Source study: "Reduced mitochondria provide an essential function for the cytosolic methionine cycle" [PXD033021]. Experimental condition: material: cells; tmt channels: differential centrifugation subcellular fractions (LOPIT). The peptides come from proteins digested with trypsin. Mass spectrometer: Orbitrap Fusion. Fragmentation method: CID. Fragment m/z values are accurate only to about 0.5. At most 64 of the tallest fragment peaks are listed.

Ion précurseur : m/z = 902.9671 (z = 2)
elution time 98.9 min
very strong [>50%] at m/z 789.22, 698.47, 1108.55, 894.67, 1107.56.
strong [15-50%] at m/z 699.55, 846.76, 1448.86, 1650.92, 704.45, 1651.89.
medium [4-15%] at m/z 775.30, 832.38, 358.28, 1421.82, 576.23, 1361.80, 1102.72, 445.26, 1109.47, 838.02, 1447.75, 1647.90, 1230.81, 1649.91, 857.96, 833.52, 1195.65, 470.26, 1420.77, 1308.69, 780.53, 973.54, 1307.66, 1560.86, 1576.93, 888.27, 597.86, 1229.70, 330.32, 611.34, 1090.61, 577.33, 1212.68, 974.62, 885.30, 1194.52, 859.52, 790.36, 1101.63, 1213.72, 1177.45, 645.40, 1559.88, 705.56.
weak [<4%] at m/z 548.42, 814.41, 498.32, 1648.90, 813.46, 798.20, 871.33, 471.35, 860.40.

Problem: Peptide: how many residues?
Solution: Number of residues: 13.

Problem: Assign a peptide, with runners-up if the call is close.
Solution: (+229.16)-QSMQQC(+57.02)DSLLRPL, probability 99%

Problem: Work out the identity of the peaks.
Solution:
498.32  y4
611.34  y5
698.47  y6
813.46  y7
973.54  y8
1101.63  y9
1229.70  y10
1447.75  y12
358.28  b1
445.26  b2
576.23  b3
704.45  b4
832.38  b5
1107.56  b7
1194.52  b8
1307.66  b9
1420.77  b10
1576.93  b11
789.22  b11^2
1212.68  y10-NH3
814.41  b5-H2O
1090.61  b7-NH3
1177.45  b8-NH3
1559.88  b11-NH3
330.32  a1
548.42  a3
577.33  b3 13C
699.55  y6 13C
705.56  b4 13C
974.62  y8 13C
1213.72  y10-NH3 13C